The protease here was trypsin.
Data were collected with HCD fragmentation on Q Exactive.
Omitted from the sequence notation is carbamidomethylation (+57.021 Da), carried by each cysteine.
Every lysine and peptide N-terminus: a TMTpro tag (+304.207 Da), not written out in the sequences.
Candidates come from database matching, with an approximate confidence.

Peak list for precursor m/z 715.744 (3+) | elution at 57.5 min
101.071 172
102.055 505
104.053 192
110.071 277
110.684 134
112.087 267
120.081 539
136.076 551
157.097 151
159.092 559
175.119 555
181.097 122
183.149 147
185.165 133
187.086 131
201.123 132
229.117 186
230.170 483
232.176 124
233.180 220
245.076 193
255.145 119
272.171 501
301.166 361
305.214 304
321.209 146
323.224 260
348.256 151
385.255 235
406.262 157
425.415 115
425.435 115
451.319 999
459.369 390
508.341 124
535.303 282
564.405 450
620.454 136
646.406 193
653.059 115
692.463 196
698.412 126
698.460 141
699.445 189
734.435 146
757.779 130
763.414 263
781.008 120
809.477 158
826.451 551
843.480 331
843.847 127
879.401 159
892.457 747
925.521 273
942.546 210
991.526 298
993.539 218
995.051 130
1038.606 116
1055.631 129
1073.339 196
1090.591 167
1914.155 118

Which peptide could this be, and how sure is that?
TEIDEVVLVGGSTRIPR
Match confidence: 99%
Lower-ranked matches: none in contention

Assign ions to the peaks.
m/z 175.119: y1
m/z 272.171: y2
m/z 385.255: y3
m/z 843.480: y8
m/z 942.546: y9
m/z 1055.631: y10
m/z 406.262: b1
m/z 535.303: b2
m/z 763.414: b4
m/z 892.457: b5
m/z 991.526: b6
m/z 1090.591: b7
m/z 255.145: y2-NH3
m/z 826.451: y8-NH3
m/z 925.521: y9-NH3
m/z 1038.606: y10-NH3
m/z 102.055: Imm-E
m/z 112.087: Imm-R-NH3
m/z 305.214: tag ion

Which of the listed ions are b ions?
b1, b2, b4, b5, b6 and b7.

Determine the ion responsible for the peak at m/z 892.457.
The signal at m/z 892.457 corresponds to b5, namely the first 5 residues (TEIDE), charge 1+.